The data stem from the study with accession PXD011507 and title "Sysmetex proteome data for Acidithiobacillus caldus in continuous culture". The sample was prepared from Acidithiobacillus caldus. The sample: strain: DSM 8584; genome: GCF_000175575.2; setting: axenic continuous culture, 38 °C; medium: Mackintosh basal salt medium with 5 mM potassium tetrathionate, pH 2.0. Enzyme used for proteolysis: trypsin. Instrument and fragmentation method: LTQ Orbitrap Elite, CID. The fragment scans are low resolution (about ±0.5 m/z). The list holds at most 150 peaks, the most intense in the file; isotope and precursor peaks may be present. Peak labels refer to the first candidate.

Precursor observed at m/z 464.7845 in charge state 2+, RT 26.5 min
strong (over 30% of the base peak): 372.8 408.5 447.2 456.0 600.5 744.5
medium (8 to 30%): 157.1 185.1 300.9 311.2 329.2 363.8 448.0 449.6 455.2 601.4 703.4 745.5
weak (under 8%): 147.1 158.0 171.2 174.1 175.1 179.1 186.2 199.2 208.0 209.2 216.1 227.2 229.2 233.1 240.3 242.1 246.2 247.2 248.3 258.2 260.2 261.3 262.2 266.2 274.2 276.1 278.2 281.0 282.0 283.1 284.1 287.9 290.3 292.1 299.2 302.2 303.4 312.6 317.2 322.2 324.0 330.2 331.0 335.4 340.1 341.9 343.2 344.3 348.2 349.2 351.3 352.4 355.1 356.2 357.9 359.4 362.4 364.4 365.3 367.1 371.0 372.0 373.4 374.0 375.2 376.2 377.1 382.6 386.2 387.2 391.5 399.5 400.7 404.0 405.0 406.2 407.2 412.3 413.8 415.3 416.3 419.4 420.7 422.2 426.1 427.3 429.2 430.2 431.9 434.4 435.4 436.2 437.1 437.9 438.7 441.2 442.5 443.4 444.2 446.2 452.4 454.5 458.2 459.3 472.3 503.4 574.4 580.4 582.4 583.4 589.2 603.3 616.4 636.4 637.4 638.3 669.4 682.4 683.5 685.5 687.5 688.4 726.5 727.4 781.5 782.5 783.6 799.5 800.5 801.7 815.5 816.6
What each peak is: 147.1 -> y1; 157.1 -> a2; 185.1 -> b2; 242.1 -> b3; 300.9 -> y5^2; 311.2 -> b4-H2O; 329.2 -> b4; 363.8 -> y7-H2O^2; 372.8 -> y7^2; 408.5 -> y8^2; 456.0 -> prec-H2O^2; 503.4 -> y4; 582.4 -> y5-H2O; 600.5 -> y5; 601.4 -> y5 13C; 687.5 -> y6; 726.5 -> y7-H2O; 744.5 -> y7; 745.5 -> y7 13C; 782.5 -> b8; 783.6 -> b8 13C; 815.5 -> y8; 816.6 -> y8 13C
Possible identities:
* LAGSPSLRK (0.99)
PTMs: none | Elemental formula: C40H73N13O12 | Precursor mass error: +4.6 ppm | Matched intensity: 53% | Bond coverage: 6 of 8 | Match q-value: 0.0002 | From protein: Uncharacterized protein (BAE27_02405, A0A1E7YYU1) | Protein positions: 45-53